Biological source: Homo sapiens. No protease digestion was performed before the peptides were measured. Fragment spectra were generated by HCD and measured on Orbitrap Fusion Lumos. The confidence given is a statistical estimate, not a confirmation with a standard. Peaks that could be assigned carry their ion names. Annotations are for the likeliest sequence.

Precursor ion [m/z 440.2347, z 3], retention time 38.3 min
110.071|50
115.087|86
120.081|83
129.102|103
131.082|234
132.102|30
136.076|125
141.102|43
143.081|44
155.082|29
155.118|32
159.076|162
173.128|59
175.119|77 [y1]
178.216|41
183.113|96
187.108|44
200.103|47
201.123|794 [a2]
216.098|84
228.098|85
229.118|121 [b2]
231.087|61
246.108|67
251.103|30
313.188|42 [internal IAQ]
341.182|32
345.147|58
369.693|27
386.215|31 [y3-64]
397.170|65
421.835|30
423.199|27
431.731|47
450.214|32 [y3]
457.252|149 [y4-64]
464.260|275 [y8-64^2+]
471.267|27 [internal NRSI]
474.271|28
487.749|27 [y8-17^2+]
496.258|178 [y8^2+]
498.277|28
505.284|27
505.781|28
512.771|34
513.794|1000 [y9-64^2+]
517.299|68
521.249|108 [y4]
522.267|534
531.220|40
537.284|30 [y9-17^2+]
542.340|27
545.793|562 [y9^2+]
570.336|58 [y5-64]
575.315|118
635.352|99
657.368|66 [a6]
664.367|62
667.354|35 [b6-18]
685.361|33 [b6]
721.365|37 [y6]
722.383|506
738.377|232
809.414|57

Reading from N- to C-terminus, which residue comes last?
R, arginine.

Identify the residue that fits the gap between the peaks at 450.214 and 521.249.
Observed 71.035, residue mass 71.037, matched to alanine (A).

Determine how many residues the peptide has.
A total of 11 residues.

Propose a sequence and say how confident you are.
  DLVNRSIAQM[Oxidation]R, 0.99

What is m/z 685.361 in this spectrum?
m/z 685.361 is identified as b6, representing the first 6 residues (DLVNRS), charge 1+.

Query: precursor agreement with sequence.
Error 0.0 ppm vs. calculated m/z 440.2347.

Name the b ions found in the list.
b2 and b6.

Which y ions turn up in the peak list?
y1, y3, y4, y6, y8 and y9.